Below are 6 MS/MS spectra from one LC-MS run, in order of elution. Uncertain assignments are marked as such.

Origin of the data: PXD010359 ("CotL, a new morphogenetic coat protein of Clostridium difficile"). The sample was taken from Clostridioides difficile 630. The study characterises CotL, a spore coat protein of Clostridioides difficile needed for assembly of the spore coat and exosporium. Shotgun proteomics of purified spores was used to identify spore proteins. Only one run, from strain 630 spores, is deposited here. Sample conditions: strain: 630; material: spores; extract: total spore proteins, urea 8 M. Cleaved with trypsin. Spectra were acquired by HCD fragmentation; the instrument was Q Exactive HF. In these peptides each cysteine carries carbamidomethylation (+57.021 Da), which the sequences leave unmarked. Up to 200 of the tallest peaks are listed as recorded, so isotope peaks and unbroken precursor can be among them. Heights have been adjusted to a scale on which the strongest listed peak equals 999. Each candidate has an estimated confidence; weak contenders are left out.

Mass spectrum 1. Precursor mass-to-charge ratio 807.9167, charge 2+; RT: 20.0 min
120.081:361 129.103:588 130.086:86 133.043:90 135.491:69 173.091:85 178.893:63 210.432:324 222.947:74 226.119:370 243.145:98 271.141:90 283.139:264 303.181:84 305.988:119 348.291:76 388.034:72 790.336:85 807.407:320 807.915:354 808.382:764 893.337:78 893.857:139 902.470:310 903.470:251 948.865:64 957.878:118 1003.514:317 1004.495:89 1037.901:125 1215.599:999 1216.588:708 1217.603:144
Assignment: VGNKPDTPSATGTVNR picked at isotope +1
Estimated probability: 90%
Matched intensity: 35%
Peak annotations:
- a(2), 129.103
- int(AT), 173.091
- a(3), 243.145
- b(3), 271.141
- y(9), 902.470
- y(9) M+1, 903.470
- y(10), 1003.514
- y(12), 1215.599

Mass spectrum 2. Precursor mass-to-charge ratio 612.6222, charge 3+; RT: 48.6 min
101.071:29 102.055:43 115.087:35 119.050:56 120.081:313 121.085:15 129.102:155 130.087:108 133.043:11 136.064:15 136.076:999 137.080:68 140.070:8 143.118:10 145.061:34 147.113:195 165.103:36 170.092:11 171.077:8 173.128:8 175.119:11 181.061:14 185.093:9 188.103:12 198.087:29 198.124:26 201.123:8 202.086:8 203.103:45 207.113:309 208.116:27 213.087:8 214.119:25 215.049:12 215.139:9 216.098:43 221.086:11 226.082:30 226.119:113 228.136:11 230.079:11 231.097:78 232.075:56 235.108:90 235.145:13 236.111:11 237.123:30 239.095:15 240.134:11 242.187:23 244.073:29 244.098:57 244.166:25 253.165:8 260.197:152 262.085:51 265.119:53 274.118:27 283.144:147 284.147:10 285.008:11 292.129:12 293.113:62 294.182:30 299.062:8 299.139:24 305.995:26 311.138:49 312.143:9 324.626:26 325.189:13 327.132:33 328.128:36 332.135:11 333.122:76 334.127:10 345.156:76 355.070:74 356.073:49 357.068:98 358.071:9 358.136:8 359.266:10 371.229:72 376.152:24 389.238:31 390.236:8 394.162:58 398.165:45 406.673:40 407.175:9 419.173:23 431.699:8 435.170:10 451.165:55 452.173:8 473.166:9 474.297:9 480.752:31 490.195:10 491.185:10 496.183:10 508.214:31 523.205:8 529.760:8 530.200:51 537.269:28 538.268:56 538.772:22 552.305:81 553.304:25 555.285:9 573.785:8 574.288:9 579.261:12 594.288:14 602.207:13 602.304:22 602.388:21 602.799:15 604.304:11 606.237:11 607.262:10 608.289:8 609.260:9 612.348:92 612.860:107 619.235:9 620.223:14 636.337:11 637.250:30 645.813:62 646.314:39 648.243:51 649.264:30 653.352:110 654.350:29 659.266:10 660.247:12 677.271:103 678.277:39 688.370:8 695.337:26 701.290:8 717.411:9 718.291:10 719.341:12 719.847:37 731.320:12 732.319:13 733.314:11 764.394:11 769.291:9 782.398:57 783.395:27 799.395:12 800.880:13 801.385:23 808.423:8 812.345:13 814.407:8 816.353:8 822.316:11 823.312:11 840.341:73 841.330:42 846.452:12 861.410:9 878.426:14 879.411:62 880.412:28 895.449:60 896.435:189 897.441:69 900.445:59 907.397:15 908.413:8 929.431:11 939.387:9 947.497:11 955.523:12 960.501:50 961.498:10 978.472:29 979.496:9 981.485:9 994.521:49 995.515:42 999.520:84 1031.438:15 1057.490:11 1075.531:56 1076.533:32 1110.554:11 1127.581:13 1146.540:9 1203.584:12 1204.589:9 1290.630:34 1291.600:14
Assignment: AYYFSGAN(deam)NEDKDVIK picked at isotope +1
Estimated probability: 65%
Peak annotations:
- imm E, 102.055
- imm F, 120.081
- imm F M+1, 121.085
- y(1)-H2O, 129.102
- y(1)-NH3, 130.087
- imm Y, 136.076
- imm Y M+1, 137.080
- int(SG), 145.061
- y(1), 147.113
- int(SGA-H2O), 198.087
- a(2), 207.113
- a(2) M+1, 208.116
- int(SGA), 216.098
- int(N(deam)N), 230.079
- b(2), 235.108
- b(2) M+1, 236.111
- y(2)-H2O, 242.187
- y(2), 260.197
- int(FSG-H2O), 274.118
- int(YF-CO), 283.144
- int(YF-CO) M+1, 284.147
- int(FSG), 292.129
- int(YY-CO), 299.139
- int(YF), 311.138
- int(YF) M+1, 312.143
- int(YY), 327.132
- int(GAN(deam)N), 358.136
- y(3), 359.266
- y(4), 474.297
- y(8)++, 480.752
- y(9)-NH3++, 529.760
- y(9)++, 538.268
- y(9)++ M+1, 538.772
- y(10)++, 573.785
- y(10)++ M+1, 574.288
- y(5), 602.388
- y(12)++, 645.813
- y(12)++ M+1, 646.314
- y(6), 717.411
- y(13)++, 719.341
- y(13)++ M+1, 719.847
- y(14)++, 800.880
- y(14)++ M+1, 801.385
- y(7), 846.452
- y(8), 960.501
- y(8) M+1, 961.498
- y(9), 1075.531
- y(9) M+1, 1076.533
- y(11), 1203.584
- y(11) M+1, 1204.589
- y(12), 1290.630

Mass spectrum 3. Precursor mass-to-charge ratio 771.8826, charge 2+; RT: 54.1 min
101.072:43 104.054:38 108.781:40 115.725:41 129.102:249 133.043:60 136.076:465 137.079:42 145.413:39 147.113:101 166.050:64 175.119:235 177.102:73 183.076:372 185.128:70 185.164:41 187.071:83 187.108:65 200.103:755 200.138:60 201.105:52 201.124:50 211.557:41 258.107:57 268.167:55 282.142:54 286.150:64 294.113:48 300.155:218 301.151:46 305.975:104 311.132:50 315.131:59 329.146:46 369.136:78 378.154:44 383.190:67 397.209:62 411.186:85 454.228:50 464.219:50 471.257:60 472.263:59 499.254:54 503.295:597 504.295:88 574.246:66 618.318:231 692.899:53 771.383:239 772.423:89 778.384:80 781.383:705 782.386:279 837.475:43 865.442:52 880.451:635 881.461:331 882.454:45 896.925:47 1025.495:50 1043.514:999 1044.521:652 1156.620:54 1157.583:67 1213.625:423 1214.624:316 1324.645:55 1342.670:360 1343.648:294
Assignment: AQEGLYVYDTVQR picked at isotope +1
Estimated probability: 99%
Matched intensity: 78%
Peak annotations:
- imm Q, 101.072
- imm Y, 136.076
- imm Y M+1, 137.079
- y(1), 175.119
- b(2)-NH3, 183.076
- int(EG), 187.071
- b(2), 200.103
- b(2) M+1, 201.105
- int(TV), 201.124
- int(QE), 258.107
- y(2)-NH3, 286.150
- int(EGL), 300.155
- a(3), 301.151
- b(3)-H2O, 311.132
- int(QEG), 315.131
- b(3), 329.146
- b(4)-NH3, 369.136
- a(5), 471.257
- b(5), 499.254
- y(4), 503.295
- y(4) M+1, 504.295
- y(5), 618.318
- prec++, 771.383
- y(6), 781.383
- y(6) M+1, 782.386
- y(7), 880.451
- y(7) M+1, 881.461
- y(8)-H2O, 1025.495
- y(8), 1043.514
- y(8) M+1, 1044.521
- y(10), 1213.625
- y(10) M+1, 1214.624
- y(11)-H2O, 1324.645
- y(11), 1342.670

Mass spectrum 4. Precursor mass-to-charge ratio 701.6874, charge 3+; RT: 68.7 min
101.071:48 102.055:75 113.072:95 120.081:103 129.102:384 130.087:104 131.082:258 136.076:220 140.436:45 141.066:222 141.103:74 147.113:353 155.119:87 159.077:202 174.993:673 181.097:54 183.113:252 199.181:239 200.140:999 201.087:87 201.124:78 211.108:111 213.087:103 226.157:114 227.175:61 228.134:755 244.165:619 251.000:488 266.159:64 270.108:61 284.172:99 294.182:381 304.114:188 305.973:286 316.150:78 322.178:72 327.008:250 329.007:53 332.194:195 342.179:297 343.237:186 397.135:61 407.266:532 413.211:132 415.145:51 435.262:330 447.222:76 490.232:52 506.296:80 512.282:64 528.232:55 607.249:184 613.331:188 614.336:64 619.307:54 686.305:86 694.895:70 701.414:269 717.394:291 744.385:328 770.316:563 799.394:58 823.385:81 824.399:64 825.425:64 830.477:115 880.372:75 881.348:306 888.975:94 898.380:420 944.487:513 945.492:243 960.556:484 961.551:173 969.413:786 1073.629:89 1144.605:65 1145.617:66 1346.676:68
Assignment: NLNIAETSDTVSIMTVEHK picked at isotope +1
Estimated probability: 99%
Matched intensity: 30%
Peak annotations:
- imm E, 102.055
- y(1)-H2O, 129.102
- y(1)-NH3, 130.087
- y(1), 147.113
- a(2), 200.140
- b(2)-NH3, 211.108
- b(2), 228.134
- y(2)-H2O, 266.159
- y(2), 284.172
- int(TSD), 304.114
- int(DTV), 316.150
- b(3), 342.179
- y(3), 413.211
- y(4), 512.282
- y(5), 613.331
- y(5) M+1, 614.336
- y(15)++, 824.399
- y(8), 944.487
- y(8) M+1, 945.492
- y(10), 1144.605
- y(10) M+1, 1145.617
- y(12), 1346.676

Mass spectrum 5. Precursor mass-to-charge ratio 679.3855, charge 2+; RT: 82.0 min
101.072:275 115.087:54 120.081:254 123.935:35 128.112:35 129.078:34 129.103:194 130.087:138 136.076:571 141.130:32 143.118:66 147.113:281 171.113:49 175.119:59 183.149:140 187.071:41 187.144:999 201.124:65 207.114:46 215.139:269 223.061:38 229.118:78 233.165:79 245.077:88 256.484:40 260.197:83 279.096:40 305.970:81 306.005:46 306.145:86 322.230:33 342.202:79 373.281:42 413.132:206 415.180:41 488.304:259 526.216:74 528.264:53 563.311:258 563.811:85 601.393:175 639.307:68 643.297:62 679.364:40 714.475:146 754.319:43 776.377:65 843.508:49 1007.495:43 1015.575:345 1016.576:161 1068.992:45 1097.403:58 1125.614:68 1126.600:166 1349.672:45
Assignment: TLQN(deam)GELIDIIK
Estimated probability: 90%
Matched intensity: 61%
Peak annotations:
- imm Q, 101.072
- y(1)-H2O, 129.103
- y(1)-NH3, 130.087
- y(1), 147.113
- int(GE), 187.071
- a(2), 187.144
- int(ID-CO), 201.124
- b(2), 215.139
- int(ID), 229.118
- y(2), 260.197
- int(LID), 342.202
- y(3), 373.281
- int(N(deam)GEL), 415.180
- y(4), 488.304
- y(10)-H2O++, 563.311
- y(10)-H2O++ M+1, 563.811
- y(5), 601.393
- y(6), 714.475
- y(9), 1015.575
- y(9) M+1, 1016.576
- y(10)-H2O, 1125.614
- y(10)-NH3, 1126.600

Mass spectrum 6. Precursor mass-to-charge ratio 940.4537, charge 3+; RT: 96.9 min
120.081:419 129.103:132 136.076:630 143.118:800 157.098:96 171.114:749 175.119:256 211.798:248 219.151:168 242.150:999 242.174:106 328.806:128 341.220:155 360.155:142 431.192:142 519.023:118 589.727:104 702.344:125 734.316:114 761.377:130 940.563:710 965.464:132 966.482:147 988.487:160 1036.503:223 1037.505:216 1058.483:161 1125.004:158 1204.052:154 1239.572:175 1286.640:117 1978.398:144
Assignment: GIAVASAN(deam)DACVAMAEHLAGSVEGFVDR picked at isotope +1
Estimated probability: 80%
Alternative assignments: GIAVASANDACVAMAEHLAGSVEGFVDR picked at isotope +2, 10%
Either deamidation, or the instrument picked a heavier isotope.
Peak annotations (top candidate):
- imm F, 120.081
- a(2), 143.118
- b(2), 171.114
- y(1), 175.119
- b(3), 242.150
- b(4), 341.220
- y(9), 965.464
- y(10), 1036.503
- y(10) M+1, 1037.505
- y(20)-H2O++, 1058.483
- y(21)++, 1125.004
- y(23)++, 1204.052
- y(24)++, 1239.572
- y(12), 1286.640